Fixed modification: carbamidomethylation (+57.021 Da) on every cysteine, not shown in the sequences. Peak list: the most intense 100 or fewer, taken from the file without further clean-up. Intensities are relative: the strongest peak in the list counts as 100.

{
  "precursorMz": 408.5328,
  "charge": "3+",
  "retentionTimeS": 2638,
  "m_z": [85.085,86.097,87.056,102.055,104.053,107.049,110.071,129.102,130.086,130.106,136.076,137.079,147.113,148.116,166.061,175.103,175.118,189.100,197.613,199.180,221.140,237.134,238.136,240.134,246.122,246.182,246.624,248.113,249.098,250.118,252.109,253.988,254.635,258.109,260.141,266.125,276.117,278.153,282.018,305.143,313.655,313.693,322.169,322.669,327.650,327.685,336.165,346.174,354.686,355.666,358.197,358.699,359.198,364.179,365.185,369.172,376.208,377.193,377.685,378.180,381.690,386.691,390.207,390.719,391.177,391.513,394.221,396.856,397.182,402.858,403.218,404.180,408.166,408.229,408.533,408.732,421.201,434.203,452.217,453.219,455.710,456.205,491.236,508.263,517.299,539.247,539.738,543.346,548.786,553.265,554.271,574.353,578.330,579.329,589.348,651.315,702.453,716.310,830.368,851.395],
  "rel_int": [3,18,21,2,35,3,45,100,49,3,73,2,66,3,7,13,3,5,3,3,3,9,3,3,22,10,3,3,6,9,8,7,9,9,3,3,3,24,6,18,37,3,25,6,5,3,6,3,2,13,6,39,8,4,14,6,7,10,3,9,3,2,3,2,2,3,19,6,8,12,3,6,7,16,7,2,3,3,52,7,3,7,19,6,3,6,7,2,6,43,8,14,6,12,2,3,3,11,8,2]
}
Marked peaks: y1 +K 147.113, y2 +M 278.153, y3 +S 365.185, y4 +S 452.217, y5 +T 553.265, y7 +NY 830.368, b3 +KQH 394.221, b3²⁺ 197.613, b4 +N 508.263, b4²⁺ 254.635, b5²⁺ +Y 336.165, b6²⁺ +T 386.691, b9²⁺ +SSM 539.247, y1-H2O 129.102, y1-NH3 130.086, y2-H2O 260.141, y4-H2O 434.203, y9-NH3²⁺ 539.738, b2-NH3 240.134, b3-H2O 376.208, b3-NH3 377.193, b3-NH3²⁺ 189.100, b4-NH3 491.236, b4-NH3²⁺ 246.122, b5-NH3²⁺ 327.650, b6-H2O²⁺ 377.685, b6-NH3²⁺ 378.180, b7-H2O²⁺ 421.201, precursor-NH3³⁺ 402.858, precursor³⁺ 408.533, int. HN 252.109, int. TSS-H2O 258.109, int. QH 266.125, int. TSS 276.117, imm. N 87.056, imm. M 104.053, imm. H 110.071, imm. Y 136.076, y1-H2O 13C 130.106, imm. Y 13C 137.079, y1 13C 148.116, b4-NH3²⁺ 13C 246.624, y4 13C 453.219, y5 13C 554.271
Possible sequences:
1) KQHNYTSSMK: 0.99
Formula: C51H82N16O17S
Precursor mass error: +0.1 ppm
Intensity explained: 64%
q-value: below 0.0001
Protein match: Protein smoothened (smo, P91682)
Protein positions: 773-782
Protein's organism: Drosophila melanogaster

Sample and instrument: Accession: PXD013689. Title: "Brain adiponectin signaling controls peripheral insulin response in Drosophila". Species: Drosophila melanogaster. Sample conditions: material: whole larvae lysate; extract: anti-Myc immunoprecipitation. enzyme=trypsin. The instrument was Q Exactive.